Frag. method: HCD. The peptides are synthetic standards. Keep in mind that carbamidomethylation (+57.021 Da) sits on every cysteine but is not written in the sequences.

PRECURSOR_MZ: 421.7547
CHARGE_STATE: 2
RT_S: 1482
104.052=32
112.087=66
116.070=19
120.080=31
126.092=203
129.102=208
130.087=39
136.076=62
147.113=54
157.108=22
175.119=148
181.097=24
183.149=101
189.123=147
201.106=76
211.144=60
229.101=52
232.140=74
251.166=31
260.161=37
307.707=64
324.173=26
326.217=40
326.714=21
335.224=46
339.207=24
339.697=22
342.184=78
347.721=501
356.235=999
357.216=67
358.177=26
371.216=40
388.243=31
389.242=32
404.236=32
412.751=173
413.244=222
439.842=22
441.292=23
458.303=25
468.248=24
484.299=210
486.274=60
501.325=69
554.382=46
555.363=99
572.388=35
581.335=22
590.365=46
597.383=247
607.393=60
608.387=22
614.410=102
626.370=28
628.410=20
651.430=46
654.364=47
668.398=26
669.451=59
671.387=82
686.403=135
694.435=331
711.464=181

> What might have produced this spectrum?
MPLLRGR
ID confidence: 99%

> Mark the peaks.
175.119 [y1] | 232.140 [y2] | 388.243 [y3] | 501.325 [y4] | 251.166 [y4 2+] | 614.410 [y5] | 307.707 [y5 2+] | 711.464 [y6] | 356.235 [y6 2+] | 229.101 [b2] | 342.184 [b3] | 668.398 [b6] | 157.108 [y1-H2O] | 371.216 [y3-NH3] | 484.299 [y4-NH3] | 597.383 [y5-NH3] | 694.435 [y6-NH3] | 347.721 [y6-NH3 2+] | 324.173 [b3-H2O] | 201.106 [a2] | 412.751 [parent-H2O 2+] | 413.244 [parent-NH3 2+] | 183.149 [PL-CO internal] | 211.144 [PL internal] | 104.052 [imm(M)] | 112.087 [imm(R-NH3)]

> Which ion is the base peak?
m/z 356.235 represents y6 2+, namely the last 6 residues (PLLRGR), charge 2+.